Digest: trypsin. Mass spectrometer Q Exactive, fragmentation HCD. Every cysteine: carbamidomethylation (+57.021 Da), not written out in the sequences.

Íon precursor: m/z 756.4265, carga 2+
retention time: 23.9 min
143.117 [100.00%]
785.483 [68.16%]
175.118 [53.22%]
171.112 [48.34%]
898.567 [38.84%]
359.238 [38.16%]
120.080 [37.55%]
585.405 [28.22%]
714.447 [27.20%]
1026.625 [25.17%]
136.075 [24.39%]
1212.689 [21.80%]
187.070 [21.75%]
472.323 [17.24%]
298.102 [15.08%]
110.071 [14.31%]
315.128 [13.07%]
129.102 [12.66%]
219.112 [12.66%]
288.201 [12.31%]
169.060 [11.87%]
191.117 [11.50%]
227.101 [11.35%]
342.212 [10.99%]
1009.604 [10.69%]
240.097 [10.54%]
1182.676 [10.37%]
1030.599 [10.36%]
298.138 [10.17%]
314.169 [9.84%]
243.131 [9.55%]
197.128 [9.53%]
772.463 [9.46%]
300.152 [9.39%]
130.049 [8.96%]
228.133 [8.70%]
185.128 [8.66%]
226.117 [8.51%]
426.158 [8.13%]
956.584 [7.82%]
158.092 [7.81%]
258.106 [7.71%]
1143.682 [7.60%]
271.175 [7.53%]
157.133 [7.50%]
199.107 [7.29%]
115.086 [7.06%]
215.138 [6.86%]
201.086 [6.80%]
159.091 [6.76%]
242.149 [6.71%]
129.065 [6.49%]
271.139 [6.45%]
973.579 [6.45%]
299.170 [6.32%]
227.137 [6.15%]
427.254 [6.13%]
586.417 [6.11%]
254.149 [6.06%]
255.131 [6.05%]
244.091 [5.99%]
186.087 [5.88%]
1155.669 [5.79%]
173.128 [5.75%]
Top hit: GLEGEQLAELIALR (almost certain)
Modifications: none | Theoretical neutral mass: 1510.8355 Da | Bonds covered: 12 of 13 | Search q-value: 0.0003
Peak annotations: 143.117 (a2+); 157.133 (int. LA-CO); 158.092 (y1-NH3+); 169.060 (int. EG-H2O); 171.112 (b2+); 175.118 (y1+); 185.128 (int. LA); 187.070 (int. EG); 201.086 (int. AE); 215.138 (int. LE-CO); 240.097 (int. EQ-H2O); 242.149 (int. QL); 243.131 (int. LE); 258.106 (int. EQ); 271.175 (y2-NH3+); 288.201 (y2+); 300.152 (b3+); 314.169 (int. LAE); 315.128 (int. GEQ); 342.212 (y3-NH3+); 359.238 (y3+); 427.254 (int. LAEL); 472.323 (y4+); 585.405 (y5+); 714.447 (y6+); 785.483 (y7+); 898.567 (y8+); 1009.604 (y9-NH3+); 1026.625 (y9+); 1155.669 (y10+); 1212.689 (y11+)